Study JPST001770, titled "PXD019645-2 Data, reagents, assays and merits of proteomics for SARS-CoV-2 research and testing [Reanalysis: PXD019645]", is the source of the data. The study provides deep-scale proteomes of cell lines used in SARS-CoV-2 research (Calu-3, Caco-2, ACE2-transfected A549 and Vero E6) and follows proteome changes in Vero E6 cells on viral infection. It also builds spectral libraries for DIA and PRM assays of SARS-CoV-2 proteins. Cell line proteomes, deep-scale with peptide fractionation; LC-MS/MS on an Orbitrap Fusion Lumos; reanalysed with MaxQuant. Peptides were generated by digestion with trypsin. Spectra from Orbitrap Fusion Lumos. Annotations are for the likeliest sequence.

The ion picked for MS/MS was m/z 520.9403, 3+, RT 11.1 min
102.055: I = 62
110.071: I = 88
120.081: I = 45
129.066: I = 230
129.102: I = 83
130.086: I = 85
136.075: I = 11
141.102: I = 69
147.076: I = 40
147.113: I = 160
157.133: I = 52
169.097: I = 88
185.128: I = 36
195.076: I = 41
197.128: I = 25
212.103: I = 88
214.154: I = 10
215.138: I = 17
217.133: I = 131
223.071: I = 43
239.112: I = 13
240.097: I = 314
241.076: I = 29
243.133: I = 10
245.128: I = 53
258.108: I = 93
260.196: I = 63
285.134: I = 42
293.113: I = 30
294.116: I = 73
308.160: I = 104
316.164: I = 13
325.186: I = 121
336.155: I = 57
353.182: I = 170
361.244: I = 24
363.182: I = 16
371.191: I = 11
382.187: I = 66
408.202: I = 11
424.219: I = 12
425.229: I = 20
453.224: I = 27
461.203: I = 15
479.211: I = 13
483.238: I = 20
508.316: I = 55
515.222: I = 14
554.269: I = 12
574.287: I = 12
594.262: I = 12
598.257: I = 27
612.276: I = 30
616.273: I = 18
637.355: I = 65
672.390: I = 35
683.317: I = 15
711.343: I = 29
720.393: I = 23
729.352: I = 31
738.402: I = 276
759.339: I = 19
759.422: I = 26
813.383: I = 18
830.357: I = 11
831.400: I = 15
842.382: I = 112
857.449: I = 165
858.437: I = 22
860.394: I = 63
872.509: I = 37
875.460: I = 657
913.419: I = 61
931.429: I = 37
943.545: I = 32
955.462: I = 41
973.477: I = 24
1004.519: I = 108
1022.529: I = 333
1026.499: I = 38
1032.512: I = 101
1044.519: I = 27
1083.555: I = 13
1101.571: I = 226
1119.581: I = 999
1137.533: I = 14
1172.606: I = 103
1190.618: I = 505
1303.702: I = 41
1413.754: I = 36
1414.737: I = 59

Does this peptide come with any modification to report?
Negative.

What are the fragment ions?
| m/z | ion |
|---|---|
| 147.113 | y1 |
| 260.196 | y2 |
| 361.244 | y3 |
| 508.316 | y4 |
| 637.355 | y5 |
| 738.402 | y6 |
| 875.460 | y7 |
| 1022.529 | y8 |
| 1119.581 | y9 |
| 1190.618 | y10 |
| 1303.702 | y11 |
| 258.108 | b2 |
| 371.191 | b3 |
| 129.102 | y1-H2O |
| 130.086 | y1-NH3 |
| 720.393 | y6-H2O |
| 857.449 | y7-H2O |
| 858.437 | y7-NH3 |
| 1004.519 | y8-H2O |
| 1101.571 | y9-H2O |
| 1172.606 | y10-H2O |
| 1413.754 | y12-H2O |
| 1414.737 | y12-NH3 |
| 240.097 | b2-H2O |
| 353.182 | b3-H2O |
| 424.219 | b4-H2O |
| 102.055 | a1 |
| 141.102 | internal-AP-CO |
| 157.133 | internal-IA-CO |
| 169.097 | internal-AP |
| 185.128 | internal-IA |
| 197.128 | internal-TI-H2O |
| 215.138 | internal-TI |
| 217.133 | internal-PF-CO |
| 239.112 | internal-HT |
| 245.128 | internal-PF |
| 285.134 | internal-FH |
| 316.164 | internal-APF |
| 382.187 | internal-PFH |
| 453.224 | internal-APFH |
| 479.211 | internal-TEFT |
| 515.222 | internal-FHTE |
| 612.276 | internal-PFHTE |
| 110.071 | H immonium |
| 120.081 | F immonium |

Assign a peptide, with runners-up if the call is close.
EQIAPFHTEFTIK
Probability: 99%

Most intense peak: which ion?
The ion y9 accounts for m/z 1119.581: the last 9 residues (PFHTEFTIK), charge 1+.

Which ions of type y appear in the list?
y1, y2, y3, y4, y5, y6, y7, y8, y9, y10 and y11.

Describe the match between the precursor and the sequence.
Expected m/z 520.9401; deviation +0.4 ppm.

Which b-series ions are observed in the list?
b2 and b3.